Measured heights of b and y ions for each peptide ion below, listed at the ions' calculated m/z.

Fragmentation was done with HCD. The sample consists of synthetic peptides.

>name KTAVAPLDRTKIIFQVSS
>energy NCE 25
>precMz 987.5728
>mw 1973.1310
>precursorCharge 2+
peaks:
peak_mz=400.255 y=0.080 ion=b4
peak_mz=420.209 y=0.057 ion=y4
peak_mz=471.293 y=0.132 ion=b5
peak_mz=567.277 y=0.051 ion=y5
peak_mz=704.438 y=0.077 ion=b13^2
peak_mz=777.972 y=0.109 ion=b14^2
peak_mz=796.456 y=0.097 ion=b8
peak_mz=842.001 y=0.391 ion=b15^2
peak_mz=891.535 y=1.000 ion=b16^2
peak_mz=923.525 y=0.146 ion=y17^2
peak_mz=935.051 y=0.473 ion=b17^2
peak_mz=1178.689 y=0.078 ion=y10
peak_mz=1407.868 y=0.073 ion=b13
peak_mz=1503.853 y=0.076 ion=y13

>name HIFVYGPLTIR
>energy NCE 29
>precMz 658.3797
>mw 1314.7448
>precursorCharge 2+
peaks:
peak_mz=175.119 y=0.027 ion=y1
peak_mz=251.150 y=0.508 ion=b2
peak_mz=288.203 y=0.006 ion=y2
peak_mz=389.251 y=0.007 ion=y3
peak_mz=398.219 y=0.089 ion=b3
peak_mz=497.287 y=0.072 ion=b4
peak_mz=599.388 y=0.038 ion=y5
peak_mz=656.409 y=0.132 ion=y6
peak_mz=660.350 y=0.027 ion=b5
peak_mz=717.372 y=0.009 ion=b6
peak_mz=819.472 y=0.229 ion=y7
peak_mz=918.541 y=0.176 ion=y8
peak_mz=927.509 y=0.003 ion=b8
peak_mz=1065.609 y=1.000 ion=y9
peak_mz=1178.693 y=0.139 ion=y10

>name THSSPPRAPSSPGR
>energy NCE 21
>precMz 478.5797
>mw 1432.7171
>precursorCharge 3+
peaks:
peak_mz=239.114 y=0.286 ion=b2
peak_mz=326.146 y=0.041 ion=b3
peak_mz=382.196 y=0.005 ion=b7^2
peak_mz=413.178 y=0.020 ion=b4
peak_mz=416.225 y=0.010 ion=y4
peak_mz=417.714 y=0.004 ion=b8^2
peak_mz=511.281 y=0.074 ion=y10^2
peak_mz=553.273 y=0.004 ion=b11^2
peak_mz=554.797 y=0.148 ion=y11^2
peak_mz=598.313 y=1.000 ion=y12^2
peak_mz=600.310 y=0.006 ion=y6
peak_mz=630.310 y=0.004 ion=b13^2
peak_mz=666.842 y=0.003 ion=y13^2

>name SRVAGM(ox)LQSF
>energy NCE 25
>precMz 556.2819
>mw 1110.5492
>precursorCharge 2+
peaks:
peak_mz=166.086 y=0.406 ion=y1
peak_mz=244.140 y=0.041 ion=b2
peak_mz=253.118 y=0.889 ion=y2
peak_mz=309.655 y=0.168 ion=b6^2
peak_mz=343.209 y=0.041 ion=b3
peak_mz=366.197 y=0.224 ion=b7^2
peak_mz=381.177 y=0.087 ion=y3
peak_mz=414.246 y=0.145 ion=b4
peak_mz=430.226 y=0.273 ion=b8^2
peak_mz=471.267 y=0.047 ion=b5
peak_mz=473.742 y=0.517 ion=b9^2
peak_mz=494.261 y=0.041 ion=y4
peak_mz=618.303 y=0.592 ion=b6
peak_mz=641.296 y=0.007 ion=y5
peak_mz=698.318 y=0.020 ion=y6
peak_mz=731.387 y=0.558 ion=b7
peak_mz=769.355 y=0.011 ion=y7
peak_mz=859.445 y=1.000 ion=b8
peak_mz=868.423 y=0.019 ion=y8
peak_mz=946.477 y=0.163 ion=b9

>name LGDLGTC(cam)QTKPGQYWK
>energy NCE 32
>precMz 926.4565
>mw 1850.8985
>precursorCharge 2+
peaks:
peak_mz=147.113 y=0.097 ion=y1
peak_mz=171.113 y=0.055 ion=b2
peak_mz=286.140 y=0.560 ion=b3
peak_mz=333.192 y=0.234 ion=y2
peak_mz=399.224 y=0.029 ion=b4
peak_mz=456.245 y=0.033 ion=b5
peak_mz=496.255 y=0.142 ion=y3
peak_mz=557.293 y=0.037 ion=b6
peak_mz=624.314 y=0.024 ion=y4
peak_mz=648.314 y=0.049 ion=y10^2
peak_mz=681.336 y=0.069 ion=y5
peak_mz=698.838 y=0.075 ion=y11^2
peak_mz=717.324 y=0.026 ion=b7
peak_mz=727.348 y=0.150 ion=y12^2
peak_mz=760.364 y=0.101 ion=b14^2
peak_mz=778.388 y=1.000 ion=y6
peak_mz=783.890 y=0.181 ion=y13^2
peak_mz=841.404 y=0.074 ion=y14^2
peak_mz=845.382 y=0.034 ion=b8
peak_mz=853.404 y=0.010 ion=b15^2
peak_mz=869.914 y=0.093 ion=y15^2
peak_mz=906.483 y=0.200 ion=y7
peak_mz=946.430 y=0.045 ion=b9
peak_mz=1007.531 y=0.190 ion=y8
peak_mz=1074.525 y=0.044 ion=b10
peak_mz=1135.589 y=0.083 ion=y9
peak_mz=1171.578 y=0.010 ion=b11
peak_mz=1295.620 y=0.167 ion=y10
peak_mz=1356.658 y=0.023 ion=b13
peak_mz=1396.668 y=0.071 ion=y11
peak_mz=1453.689 y=0.200 ion=y12
peak_mz=1519.721 y=0.032 ion=b14
peak_mz=1566.773 y=0.013 ion=y13

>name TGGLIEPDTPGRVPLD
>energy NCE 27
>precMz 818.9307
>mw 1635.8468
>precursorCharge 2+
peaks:
peak_mz=159.076 y=0.011 ion=b2
peak_mz=216.098 y=0.123 ion=b3
peak_mz=247.129 y=0.007 ion=y2
peak_mz=329.182 y=0.369 ion=b4
peak_mz=344.182 y=0.174 ion=y3
peak_mz=442.266 y=0.191 ion=b5
peak_mz=533.780 y=0.091 ion=y10^2
peak_mz=571.309 y=0.195 ion=b6
peak_mz=597.809 y=0.004 ion=b12^2
peak_mz=598.301 y=0.024 ion=y11^2
peak_mz=599.351 y=0.004 ion=y5
peak_mz=647.344 y=0.012 ion=b13^2
peak_mz=654.843 y=0.007 ion=y12^2
peak_mz=656.373 y=0.010 ion=y6
peak_mz=668.361 y=0.004 ion=b7
peak_mz=695.870 y=0.012 ion=b14^2
peak_mz=711.385 y=0.004 ion=y13^2
peak_mz=752.412 y=0.014 ion=b15^2
peak_mz=753.425 y=0.178 ion=y7
peak_mz=783.388 y=0.009 ion=b8
peak_mz=854.473 y=0.135 ion=y8
peak_mz=884.436 y=0.033 ion=b9
peak_mz=969.500 y=0.033 ion=y9
peak_mz=1066.553 y=1.000 ion=y10
peak_mz=1194.611 y=0.022 ion=b12
peak_mz=1195.595 y=0.327 ion=y11
peak_mz=1293.680 y=0.087 ion=b13
peak_mz=1308.679 y=0.097 ion=y12

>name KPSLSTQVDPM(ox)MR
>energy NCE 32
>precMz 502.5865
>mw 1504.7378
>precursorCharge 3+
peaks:
peak_mz=157.097 y=0.049 ion=b3^2
peak_mz=175.119 y=0.154 ion=y1
peak_mz=226.155 y=0.087 ion=b2
peak_mz=275.627 y=0.279 ion=y4^2
peak_mz=306.159 y=0.061 ion=y2
peak_mz=333.141 y=0.040 ion=y5^2
peak_mz=371.708 y=0.020 ion=b7^2
peak_mz=426.271 y=0.085 ion=b4
peak_mz=453.195 y=0.045 ion=y3
peak_mz=513.303 y=0.110 ion=b5
peak_mz=550.248 y=1.000 ion=y4
peak_mz=614.351 y=0.165 ion=b6
peak_mz=665.275 y=0.291 ion=y5
peak_mz=742.409 y=0.388 ion=b7
peak_mz=764.343 y=0.141 ion=y6
peak_mz=841.478 y=0.032 ion=b8
peak_mz=956.505 y=0.039 ion=b9